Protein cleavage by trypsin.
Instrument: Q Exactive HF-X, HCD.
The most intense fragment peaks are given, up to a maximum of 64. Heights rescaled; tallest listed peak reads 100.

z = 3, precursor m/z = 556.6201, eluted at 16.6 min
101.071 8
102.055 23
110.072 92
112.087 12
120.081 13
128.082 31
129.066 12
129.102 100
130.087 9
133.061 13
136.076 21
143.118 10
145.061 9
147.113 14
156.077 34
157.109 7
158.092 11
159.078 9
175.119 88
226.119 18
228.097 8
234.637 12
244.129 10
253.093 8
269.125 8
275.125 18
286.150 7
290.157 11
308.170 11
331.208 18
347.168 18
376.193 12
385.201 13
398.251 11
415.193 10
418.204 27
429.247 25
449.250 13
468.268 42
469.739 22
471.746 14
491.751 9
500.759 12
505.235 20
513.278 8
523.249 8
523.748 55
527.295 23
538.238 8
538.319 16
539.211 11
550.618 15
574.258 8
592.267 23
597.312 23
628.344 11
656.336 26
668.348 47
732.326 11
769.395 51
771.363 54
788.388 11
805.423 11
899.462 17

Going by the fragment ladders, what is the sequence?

The 3+ precursor at m/z 556.6201 corresponds to a neutral mass of 1666.838 Da.

Start at 19.018 (water plus a proton) and follow the y series from the C-terminus:
y1 175.119: +156.101 = R
y? 331.208: +156.089 = tentatively R, or G + V, order unknown
y? 468.268: +137.060 = H
y? 597.312: +129.044 = E
y? 668.348: +71.036 = A
y? 769.395: +101.047 = T
Between the last y ion and the whole peptide (MH+): 898.45 = a gap that this step does not resolve

b ladder as read from the N-terminus, with a proton (1.007) as the base:
b? 398.251: +397.244 = a gap that this step does not resolve
b? 527.295: +129.044 = E
b? 656.336: +129.041 = E
b? 771.363: +115.027 = D
b? 899.462: +128.099 = K

Together the steps give [397.244 Da]EEDKTAEH[156.089 Da]R, with each open stretch written as its mass.

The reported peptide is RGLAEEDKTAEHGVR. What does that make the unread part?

397.244 = RGLA (calculated 397.244)
156.089 = GV (calculated 156.090)
Calculated mass 1666.839 Da; observed 1666.838 Da.

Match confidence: 0.99
Peak identities: immonium E at 102.055, immonium H at 110.072, immonium R-17 at 112.087, y_1-18 at 157.109, y_1-17 at 158.092, y_1 at 175.119, y_4^2 at 234.637, internal DK at 244.129, y_5-18^2 at 290.157, y_3 at 331.208, y_7-18^2 at 376.193, y_7^2 at 385.201, b_4 at 398.251, y_8^2 at 449.250, y_4 at 468.268, b_9-18^2 at 491.751, b_9^2 at 500.759, b_5 at 527.295, parent-18^3 at 550.618, y_5 at 597.312, a_6 at 628.344, b_6 at 656.336, y_6 at 668.348, y_7 at 769.395, b_7 at 771.363, b_8 at 899.462